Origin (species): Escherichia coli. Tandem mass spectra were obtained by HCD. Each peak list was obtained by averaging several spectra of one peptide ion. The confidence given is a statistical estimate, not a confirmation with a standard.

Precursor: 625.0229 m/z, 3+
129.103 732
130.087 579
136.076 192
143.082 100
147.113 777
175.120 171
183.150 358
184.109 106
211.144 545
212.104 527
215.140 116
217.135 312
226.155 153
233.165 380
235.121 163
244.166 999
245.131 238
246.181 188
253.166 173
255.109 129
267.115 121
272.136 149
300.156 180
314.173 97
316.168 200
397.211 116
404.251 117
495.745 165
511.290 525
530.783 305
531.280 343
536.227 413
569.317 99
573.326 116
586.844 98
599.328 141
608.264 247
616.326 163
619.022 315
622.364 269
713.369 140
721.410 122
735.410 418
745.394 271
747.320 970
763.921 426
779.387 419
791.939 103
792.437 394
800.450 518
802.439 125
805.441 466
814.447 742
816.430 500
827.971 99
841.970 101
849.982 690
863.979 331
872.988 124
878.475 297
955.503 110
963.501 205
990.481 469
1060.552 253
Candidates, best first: {"LRLVIYEREAPEGTVK": "probable, 90%"}
PTMs: none | Monoisotopic mass: 1872.0469 Da | Organism: Escherichia coli
Ions assigned:
- y_1, 147.113
- b_14(2+), 814.447
- y_1-18, 129.103
- y_1-17, 130.087
- b_14-18(2+), 805.441
- b_13(2+), 763.921
- b_12(2+), 735.410
- b_4-17(2+), 233.165
- b_15(2+), 863.979
- precursor-18(3+), 619.022
- b_10(2+), 622.364
- Imm-Y, 136.076
- y_2, 246.181
- b_2-17, 253.166
- y_14(2+), 802.439
- y_4, 404.251
- b_9(2+), 586.844